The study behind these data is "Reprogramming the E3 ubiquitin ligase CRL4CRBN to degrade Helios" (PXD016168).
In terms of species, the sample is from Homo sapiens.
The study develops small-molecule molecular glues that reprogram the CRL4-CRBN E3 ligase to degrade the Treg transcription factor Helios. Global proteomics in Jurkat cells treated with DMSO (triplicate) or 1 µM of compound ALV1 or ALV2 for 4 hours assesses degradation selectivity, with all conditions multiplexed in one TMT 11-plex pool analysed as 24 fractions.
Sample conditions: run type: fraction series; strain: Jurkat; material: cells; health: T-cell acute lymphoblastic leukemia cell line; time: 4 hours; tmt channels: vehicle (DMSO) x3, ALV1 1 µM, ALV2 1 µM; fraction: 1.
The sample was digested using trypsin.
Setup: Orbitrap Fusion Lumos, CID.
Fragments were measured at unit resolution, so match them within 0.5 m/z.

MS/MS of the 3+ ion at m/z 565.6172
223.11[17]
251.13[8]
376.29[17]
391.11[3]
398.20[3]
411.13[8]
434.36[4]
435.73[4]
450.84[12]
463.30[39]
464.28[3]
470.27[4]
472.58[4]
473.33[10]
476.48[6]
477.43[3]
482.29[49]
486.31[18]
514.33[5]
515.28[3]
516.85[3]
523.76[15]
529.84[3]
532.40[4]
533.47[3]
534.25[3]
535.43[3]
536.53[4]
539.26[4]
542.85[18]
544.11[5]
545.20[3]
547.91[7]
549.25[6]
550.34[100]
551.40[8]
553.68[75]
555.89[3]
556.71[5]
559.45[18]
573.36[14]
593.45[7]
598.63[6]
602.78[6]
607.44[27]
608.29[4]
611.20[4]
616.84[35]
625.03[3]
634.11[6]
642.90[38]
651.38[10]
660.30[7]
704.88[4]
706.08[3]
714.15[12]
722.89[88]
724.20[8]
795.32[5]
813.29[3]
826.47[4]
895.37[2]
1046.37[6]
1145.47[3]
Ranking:
1. SYC[Carbamidomethyl]AEIAHNVSSK[TMT6plex]	99%
PTMs: carbamidomethylation on C3 and a TMT 6/10/11-plex tag on K13
Molecular formula: C69[13C]4H116N19[15N]O24S
Calculated monoisotopic mass: 1693.8297 Da
Error: +0.1 ppm
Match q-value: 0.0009
Source protein: Large ribosomal subunit protein eL32 (RPL32, P62910)
Taxon: Homo sapiens
Precursor neutral mass: 1693.830 Da
Order not shown by the fragments: S1-Y2, H8-N9
Ions assigned: 223.11 (a2), 251.13 (b2), 376.29 (y1), 398.20 (b7 2+), 411.13 (b3), 450.84 (y6 2+), 463.30 (y2), 464.28 (y2 iso1), 482.29 (b4 or y11 3+), 486.31 (y7 2+), 523.76 (b9 2+), 532.40 (y3-H2O), 542.85 (y8 2+), 550.34 (y3), 551.40 (y3 iso1), 573.36 (b10 2+), 607.44 (y9 2+), 611.20 (b5), 616.84 (b11 2+), 642.90 (y10 2+), 651.38 (b12-H2O 2+), 660.30 (b12 2+), 714.15 (y11-H2O 2+), 722.89 (y11 2+), 724.20 (b6), 795.32 (b7), 1046.37 (b9), 1145.47 (b10)